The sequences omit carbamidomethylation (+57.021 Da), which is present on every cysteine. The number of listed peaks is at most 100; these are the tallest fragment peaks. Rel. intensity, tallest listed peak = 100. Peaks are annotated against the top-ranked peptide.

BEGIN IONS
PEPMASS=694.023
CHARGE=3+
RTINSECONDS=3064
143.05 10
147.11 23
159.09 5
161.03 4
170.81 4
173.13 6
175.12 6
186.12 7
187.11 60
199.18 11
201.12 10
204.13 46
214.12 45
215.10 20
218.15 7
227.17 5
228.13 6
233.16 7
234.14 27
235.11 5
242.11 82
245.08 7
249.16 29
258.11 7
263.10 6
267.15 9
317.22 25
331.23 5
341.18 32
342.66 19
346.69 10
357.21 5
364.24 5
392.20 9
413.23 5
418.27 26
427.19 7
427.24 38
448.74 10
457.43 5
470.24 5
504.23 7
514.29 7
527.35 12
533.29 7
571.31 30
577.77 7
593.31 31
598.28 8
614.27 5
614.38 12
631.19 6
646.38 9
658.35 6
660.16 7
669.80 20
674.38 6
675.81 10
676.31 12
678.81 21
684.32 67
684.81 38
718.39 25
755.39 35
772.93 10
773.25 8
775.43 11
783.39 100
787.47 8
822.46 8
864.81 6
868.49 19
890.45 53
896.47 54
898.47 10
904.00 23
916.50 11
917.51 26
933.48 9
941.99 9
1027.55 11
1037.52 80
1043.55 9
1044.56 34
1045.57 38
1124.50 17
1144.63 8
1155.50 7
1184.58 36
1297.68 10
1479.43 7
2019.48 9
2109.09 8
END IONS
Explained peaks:
m/z 147.11: y1
m/z 218.15: y2
m/z 331.23: y3
m/z 418.27: y4
m/z 533.29: y5
m/z 267.15: y5++
m/z 646.38: y6
m/z 775.43: y7
m/z 890.45: y8
m/z 1037.52: y9
m/z 1184.58: y10
m/z 1297.68: y11
m/z 427.24: b4
m/z 684.32: b6
m/z 342.66: b6++
m/z 783.39: b7
m/z 392.20: b7++
m/z 896.47: b8
m/z 448.74: b8++
m/z 1043.55: b9
m/z 201.12: y2-NH3
m/z 755.39: a7
m/z 470.24: int(PCVL)
Assignment: RQAAPCVLFFDELDSIAK
Match confidence: near certain, 99%
Close rivals: n/a
Mods: only the fixed ones; Chemical formula: C93H146N24O28S; Calculated mass: 2079.0459 Da; Intensity explained: 37%; Protein match: Transitional endoplasmic reticulum ATPase (VCP, P55072); Species: Homo sapiens; Order taken from the database: R1-A4, P5-C6

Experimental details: The specimen is from Homo sapiens. Sample conditions: run type: fraction series; strain: Hep3B; material: cells; health: hepatocellular carcinoma; method: Q Exactive, data-dependent LC-MS/MS; fraction: fraction 11. MS2 fragmentation method: HCD.